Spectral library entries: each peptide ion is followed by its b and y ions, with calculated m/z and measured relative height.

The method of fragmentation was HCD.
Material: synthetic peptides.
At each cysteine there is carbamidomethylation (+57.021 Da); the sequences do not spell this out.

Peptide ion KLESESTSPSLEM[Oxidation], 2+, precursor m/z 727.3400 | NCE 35
166.053 | 100 = y1 / 592.265 | 29 = y5 / 295.096 | 28 = y2 / 862.415 | 23 = b8 / 1046.500 | 13 = b10
408.180 | 11 = y3 / 587.304 | 9 = b5 / 775.383 | 9 = b7 / 371.229 | 8 = b3 / 1159.584 | 7 = b11
458.261 | 6 = b4 / 674.336 | 6 = b6 / 679.297 | 4 = y6 / 1288.627 | 4 = b12 / 242.186 | 3 = b2
495.212 | 3 = y4 / 959.468 | 2 = b9 / 523.754 | 1 = b10 2+

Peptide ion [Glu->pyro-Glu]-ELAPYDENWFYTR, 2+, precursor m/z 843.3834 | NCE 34
1130.490 | 100 = y8 / 586.298 | 59 = y4 / 1293.553 | 56 = y9 / 439.230 | 53 = y3 / 1015.463 | 50 = y7
886.421 | 43 = y6 / 772.378 | 33 = y5 / 276.167 | 29 = y2 / 175.119 | 27 = y1 / 1390.606 | 26 = y10
695.807 | 24 = y10 2+ / 393.213 | 7 = b4 / 1100.468 | 5 = b9 / 225.123 | 4 = b2

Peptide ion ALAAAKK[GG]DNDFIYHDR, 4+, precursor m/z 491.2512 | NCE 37
590.268 | 100 = y4 / 703.352 | 39 = y5 / 427.205 | 36 = y3 / 175.119 | 27 = y1 / 185.128 | 26 = b2
850.421 | 14 = y6 / 290.146 | 11 = y2 / 295.638 | 10 = y4 2+ / 214.106 | 7 = y3 2+ / 1194.517 | 6 = y9
965.448 | 5 = y7 / 256.166 | 4 = b3 / 782.879 | 4 = y11 2+ / 1079.490 | 4 = y8 / 352.180 | 3 = y5 2+
425.714 | 3 = y6 2+ / 718.831 | 3 = y10 2+ / 818.397 | 3 = y12 2+ / 522.255 | 2 = y11 3+ / 569.613 | 2 = y13 3+
593.292 | 2 = y14 3+ / 853.916 | 2 = y13 2+ / 1436.655 | 2 = y10

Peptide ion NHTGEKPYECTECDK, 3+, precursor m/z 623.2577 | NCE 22
808.832 | 100 = y13 2+ / 252.109 | 50 = b2 / 758.308 | 37 = y12 2+ / 601.229 | 16 = y9 2+ / 353.157 | 10 = b3
861.330 | 9 = b14 2+ / 812.291 | 8 = y6 / 528.741 | 5 = b9 2+ / 667.316 | 5 = b6 / 1201.450 | 5 = y9
147.113 | 4 = y1 / 652.261 | 4 = y5 / 941.334 | 4 = y7 / 422.170 | 3 = y3 / 464.220 | 3 = b8 2+
539.221 | 3 = b5 / 608.756 | 3 = b10 2+ / 665.276 | 3 = y10 2+ / 723.801 | 3 = b12 2+ / 262.140 | 2 = y2
551.213 | 2 = y4 / 1104.397 | 2 = y8 / 382.688 | 1 = b7 2+ / 406.649 | 1 = y6 2+

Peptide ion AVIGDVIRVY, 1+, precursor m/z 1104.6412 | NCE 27
649.403 | 100 = y5 / 923.567 | 41 = b9 / 824.499 | 40 = b8 / 555.314 | 18 = b6 / 456.245 | 9 = b5
668.398 | 7 = b7 / 550.335 | 6 = y4 / 437.251 | 5 = y3 / 764.430 | 5 = y6 / 821.452 | 4 = y7

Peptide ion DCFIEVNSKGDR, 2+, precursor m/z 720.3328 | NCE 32
904.448 | 100 = y8 / 276.065 | 71 = b2 / 1017.532 | 53 = y9 / 775.406 | 44 = y7 / 423.133 | 42 = b3
676.337 | 42 = y6 / 1164.601 | 31 = y10 / 175.119 | 19 = y1 / 347.167 | 12 = y3 / 562.294 | 12 = y5
582.804 | 12 = y10 2+ / 536.217 | 8 = b4 / 509.270 | 7 = y9 2+ / 475.262 | 6 = y4 / 665.260 | 6 = b5
452.728 | 5 = y8 2+ / 662.819 | 5 = y11 2+ / 290.146 | 1 = y2

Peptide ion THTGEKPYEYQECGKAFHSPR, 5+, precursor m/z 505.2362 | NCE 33
239.114 | 100 = b2 / 359.204 | 66 = y3 / 496.263 | 43 = y4 / 530.261 | 42 = y9 2+ / 714.368 | 42 = y6
272.172 | 41 = y2 / 643.331 | 32 = y5 / 450.246 | 30 = y8 2+ / 594.783 | 29 = y10 2+ / 175.119 | 24 = y1
522.243 | 17 = b9 2+ / 740.344 | 16 = y12 2+ / 526.226 | 15 = b5 / 340.162 | 13 = b3 / 248.635 | 12 = y4 2+
603.775 | 12 = b10 2+ / 658.812 | 11 = y11 2+ / 357.688 | 9 = y6 2+ / 623.618 | 9 = y15 3+ / 899.485 | 9 = y8
421.735 | 8 = y7 2+ / 654.321 | 8 = b6 / 353.843 | 7 = y9 3+ / 804.865 | 7 = y13 2+ / 397.183 | 6 = b4
886.396 | 6 = y14 2+ / 457.722 | 5 = b8 2+ / 666.316 | 5 = y16 3+ / 732.326 | 5 = b12 2+ / 667.804 | 4 = b11 2+
812.341 | 4 = b13 2+ / 934.923 | 4 = y15 2+ / 1043.479 | 4 = b9 / 1059.515 | 4 = y9 / 180.106 | 3 = y3 2+
348.498 | 3 = b9 3+ / 493.898 | 3 = y12 3+